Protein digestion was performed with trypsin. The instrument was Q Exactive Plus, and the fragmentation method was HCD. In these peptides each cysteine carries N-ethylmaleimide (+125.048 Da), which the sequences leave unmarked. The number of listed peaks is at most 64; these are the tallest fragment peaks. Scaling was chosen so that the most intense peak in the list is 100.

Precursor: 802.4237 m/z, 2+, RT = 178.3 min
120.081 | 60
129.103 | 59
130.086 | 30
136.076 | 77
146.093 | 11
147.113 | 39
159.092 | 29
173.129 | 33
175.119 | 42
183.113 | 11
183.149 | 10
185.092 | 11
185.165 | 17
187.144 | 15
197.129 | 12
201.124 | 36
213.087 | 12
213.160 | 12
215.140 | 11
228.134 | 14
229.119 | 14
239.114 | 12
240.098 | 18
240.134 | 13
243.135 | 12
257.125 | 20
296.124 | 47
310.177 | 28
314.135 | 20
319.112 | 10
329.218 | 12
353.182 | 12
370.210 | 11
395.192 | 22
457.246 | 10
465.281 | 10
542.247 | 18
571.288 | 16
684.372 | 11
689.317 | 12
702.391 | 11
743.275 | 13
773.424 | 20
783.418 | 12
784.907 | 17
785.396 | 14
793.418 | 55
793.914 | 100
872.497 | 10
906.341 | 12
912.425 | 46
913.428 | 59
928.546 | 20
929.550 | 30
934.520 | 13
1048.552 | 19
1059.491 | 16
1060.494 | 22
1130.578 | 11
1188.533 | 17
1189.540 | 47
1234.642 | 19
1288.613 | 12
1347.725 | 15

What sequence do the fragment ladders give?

From precursor m/z 802.4237 and charge 2+, the neutral mass comes to 1602.833 Da.

Series: y; read from: C-terminus; start: water plus a proton (19.018):
y1 147.113: +128.095 = K
y2 310.177: +163.064 = Y
y3 457.246: +147.069 = F
y4 571.288: +114.042 = N
y5 684.372: +113.084 = L/I
y7 934.520: +250.148 = a gap consistent with H + L/I
y8 1048.552: +114.032 = N
y9 1234.642: +186.090 = W
y10 1347.725: +113.083 = L/I
From the final y ion to the full peptide (MH+): 256.12 = perhaps Q + Q

From the N-terminus, the b series, with one proton (1.007) as its origin:
b2 257.125: +256.118 = perhaps Q + Q
b3 370.210: +113.085 = L/I

Combined: <256.118>LWN<250.148>LNFYK. These steps give only the mass of each gap. Read L as L or I.

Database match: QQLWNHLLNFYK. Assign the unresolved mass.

256.118 Da is QQ, whose residues add up to 256.117.
250.148 Da is HL, whose residues add up to 250.143.
Its calculated mass is 1602.831 Da, and the precursor gives 1602.833.

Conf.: high, 99%
Matched peaks:
120.081	imm F
129.103	y1-H2O
130.086	y1-NH3
136.076	imm Y
147.113	y1
159.092	imm W
228.134	int. LN
239.114	b2-H2O
240.098	b2-NH3
257.125	b2
310.177	y2
353.182	b3-NH3
370.210	b3
395.192	b6-H2O(2+)
457.246	y3
571.288	y4
684.372	y5
793.418	precursor-H2O(2+)
793.914	precursor-NH3(2+)
934.520	y7
1048.552	y8
1130.578	b9-NH3
1234.642	y9
1347.725	y10